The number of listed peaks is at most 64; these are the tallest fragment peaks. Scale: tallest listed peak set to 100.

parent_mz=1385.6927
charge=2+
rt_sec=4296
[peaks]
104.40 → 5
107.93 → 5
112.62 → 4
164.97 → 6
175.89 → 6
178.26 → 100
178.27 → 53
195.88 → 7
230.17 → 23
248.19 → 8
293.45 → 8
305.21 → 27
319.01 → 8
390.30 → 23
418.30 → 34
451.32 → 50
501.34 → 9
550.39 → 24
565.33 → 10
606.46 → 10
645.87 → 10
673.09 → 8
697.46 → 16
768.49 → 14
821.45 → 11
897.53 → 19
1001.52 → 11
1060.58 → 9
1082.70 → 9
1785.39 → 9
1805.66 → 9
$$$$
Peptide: [TMTpro]-LM[Oxidation]AGQEDSNGC[Carbamidomethyl]INYEAFVK[TMTpro]
Match confidence: fairly high
Could also be: nothing close
Molecular formula: C107[13C]14H190N26[15N]4O39S2
Mass error: +4.0 ppm
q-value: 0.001
Identified fragments: 451.32 y_1 | 550.39 y_2 | 697.46 y_3 | 768.49 y_4 | 897.53 y_5 | 418.30 b_1 | 565.33 b_2 | 821.45 b_5 | 501.34 b_2-CH4SO | 1001.52 b_7-CH4SO | 390.30 a_1 | 305.21 tag ion

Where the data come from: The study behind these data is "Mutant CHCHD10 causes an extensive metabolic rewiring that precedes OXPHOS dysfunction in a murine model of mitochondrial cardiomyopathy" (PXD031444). The sample material stems from Mus musculus. Recorded for this sample: material: heart. Enzyme: trypsin. Data were collected with HCD fragmentation on Orbitrap Fusion Lumos.